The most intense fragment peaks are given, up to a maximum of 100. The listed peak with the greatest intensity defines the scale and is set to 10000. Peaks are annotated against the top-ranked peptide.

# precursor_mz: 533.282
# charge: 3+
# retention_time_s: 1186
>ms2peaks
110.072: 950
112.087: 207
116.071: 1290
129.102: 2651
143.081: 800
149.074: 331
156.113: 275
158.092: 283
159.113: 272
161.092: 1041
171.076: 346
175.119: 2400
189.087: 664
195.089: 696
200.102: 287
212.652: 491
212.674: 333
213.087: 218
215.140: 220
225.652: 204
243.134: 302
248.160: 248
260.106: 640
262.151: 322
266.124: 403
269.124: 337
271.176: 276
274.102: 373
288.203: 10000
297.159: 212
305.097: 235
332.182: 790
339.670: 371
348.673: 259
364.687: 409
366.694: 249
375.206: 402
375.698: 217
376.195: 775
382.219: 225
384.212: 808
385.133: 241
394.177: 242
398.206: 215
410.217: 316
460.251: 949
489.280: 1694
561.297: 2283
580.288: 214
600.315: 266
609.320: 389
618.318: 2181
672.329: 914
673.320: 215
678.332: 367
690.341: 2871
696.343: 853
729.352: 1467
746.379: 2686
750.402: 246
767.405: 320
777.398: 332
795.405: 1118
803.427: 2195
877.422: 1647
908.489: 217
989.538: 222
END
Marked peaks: {"y1 +R": 175.119, "y2 +L": 288.203, "y4 +GD": 460.251, "y5 +T": 561.297, "y6 +E": 690.341, "y7 +I": 803.427, "y9 +SV": 989.538, "b4": 410.217, "b6 +AQ": 609.320, "b7 +S": 696.343, "b7++": 348.673, "b8 +V": 795.405, "b8++": 398.206, "b9 +I": 908.489, "y1-NH3": 158.092, "y2-NH3": 271.176, "y6-H2O": 672.329, "y6-NH3": 673.320, "b7-H2O": 678.332, "b7-H2O++": 339.670, "b8-H2O": 777.398, "a4": 382.219, "internal GH": 195.089, "internal AQ": 200.102, "internal IE-CO": 215.140, "internal IE": 243.134, "internal GHA": 266.124, "internal TGD": 274.102, "immonium H": 110.072, "immonium R-NH3": 112.087}
Rank 1: SKGHAQSVIETGDLR
ID confidence: 99%
Lower-ranked matches: none in contention
Calculated mass: 1596.8220 Da
Matched intensity: 54%
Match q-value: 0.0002
Protein: Cell cycle response regulator CtrA (SAMN04488557_0803, A0A1I7MYV6)
Location: 119-133
Measured neutral mass: 1596.824 Da
Order taken from the database: S1-H4, A5-Q6, G12-D13
Probable second peptide in the scan: STMQELNSR/2 at m/z 533.25, with b2 189.087, y2 262.151, y3 376.195, y4 489.280, y5 618.318, y6 746.379, y7 877.422

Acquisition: Taxon: Hyphomicrobium sp. MC8b. The sample: strain: MC8b; material: cells; medium: mineral minimal medium; time: exponential phase; genome: PRJEB40967. Proteins were proteolysed with trypsin. The experiment used Q Exactive HF as its mass spectrometer.